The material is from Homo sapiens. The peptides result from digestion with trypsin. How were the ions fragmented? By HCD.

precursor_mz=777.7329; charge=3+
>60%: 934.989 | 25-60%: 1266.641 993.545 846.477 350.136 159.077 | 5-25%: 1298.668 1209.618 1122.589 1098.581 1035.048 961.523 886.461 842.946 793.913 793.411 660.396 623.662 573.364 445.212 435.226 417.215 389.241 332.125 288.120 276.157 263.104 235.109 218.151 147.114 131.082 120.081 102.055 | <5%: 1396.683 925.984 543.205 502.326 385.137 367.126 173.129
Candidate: FDSLPSVSSIAEHSVLSEVEAK
Match confidence: confident, 99%
Precursor mass error: +5.4 ppm
Share of listed intensity explained: 53%
Bonds covered: 11 of 21
Protein: Cardiomyopathy-associated protein 5 (CMYA5, Q8N3K9)
Organism: Homo sapiens
Observed mass: 2330.177 Da
Order not shown by the fragments: F1-D2, S8-I10, A11-E12, S14-E20
Peak identities: y18++ at 934.989; b3 at 350.136; b3-H2O at 332.125; immonium F at 120.081; b2 at 263.104; y11-H2O at 1209.618; y17++ at 886.461; y15++ iso1 at 793.913; y20++ at 1035.048; y1 at 147.114; a2 at 235.109; y12 at 1298.668; b4-H2O at 445.212; immonium E at 102.055; y16++ at 842.946; y9 at 961.523; y15++ at 793.411; y10 at 1098.581; y2 at 218.151; y18-H2O++ at 925.984